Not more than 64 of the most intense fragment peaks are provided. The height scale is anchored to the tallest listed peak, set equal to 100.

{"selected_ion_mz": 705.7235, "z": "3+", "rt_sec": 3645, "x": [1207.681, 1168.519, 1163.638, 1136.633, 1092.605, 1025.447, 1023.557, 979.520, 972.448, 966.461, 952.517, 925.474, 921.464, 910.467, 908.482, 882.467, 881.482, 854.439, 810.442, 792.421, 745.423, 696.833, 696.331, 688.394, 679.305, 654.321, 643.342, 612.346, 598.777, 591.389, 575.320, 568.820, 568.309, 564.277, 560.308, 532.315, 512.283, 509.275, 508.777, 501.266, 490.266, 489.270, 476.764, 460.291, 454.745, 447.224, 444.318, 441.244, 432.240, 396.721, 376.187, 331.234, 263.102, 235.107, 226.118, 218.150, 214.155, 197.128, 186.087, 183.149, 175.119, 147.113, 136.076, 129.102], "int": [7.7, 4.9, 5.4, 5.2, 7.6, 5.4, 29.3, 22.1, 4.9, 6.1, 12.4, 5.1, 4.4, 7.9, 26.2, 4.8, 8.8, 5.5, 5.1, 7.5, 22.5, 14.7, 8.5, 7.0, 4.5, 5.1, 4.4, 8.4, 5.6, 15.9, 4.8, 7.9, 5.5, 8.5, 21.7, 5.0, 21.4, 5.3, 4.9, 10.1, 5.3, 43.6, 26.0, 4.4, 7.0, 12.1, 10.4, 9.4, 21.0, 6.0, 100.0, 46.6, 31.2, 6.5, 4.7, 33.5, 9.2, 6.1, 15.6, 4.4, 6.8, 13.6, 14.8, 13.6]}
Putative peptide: RIVNEPTAAALAYGIDKANK
Certainty: very high, 99%
PTMs: none | Monoisotopic mass: 2114.1484 Da | Precursor mass error: +0.1 ppm | Explained intensity: 44% | Backbone bonds with an ion: 12 of 19 | From protein: Chaperone protein DnaK (dnaK, A0A6N2W131) | Organism: Bacteroides intestinalis | Measured neutral mass: 2114.149 Da | Order taken from the database: R1-E5, P6-T7, K17-N19
Peak annotations:
ion	m/z
y1	147.113
y4	460.291
y5	575.320
y6	688.394
y7	745.423
y8	908.482
y8²⁺	454.745
y9	979.520
y9²⁺	490.266
y10	1092.605
y11	1163.638
b5	612.346
b7	810.442
b8	881.482
b8²⁺	441.244
b9	952.517
b9²⁺	476.764
b10	1023.557
b10²⁺	512.283
b11	1136.633
b11²⁺	568.820
b12	1207.681
y1-H2O	129.102
b7-H2O²⁺	396.721
b8-H2O²⁺	432.240
b11-NH3²⁺	560.308
AN internal	186.087
AY internal	235.107
imm(Y)	136.076

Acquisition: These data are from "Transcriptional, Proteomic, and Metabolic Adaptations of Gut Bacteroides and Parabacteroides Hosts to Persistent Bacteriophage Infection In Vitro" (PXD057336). The enzyme used for digestion was trypsin. Which instrument and fragmentation? Orbitrap Exploris 480 and HCD.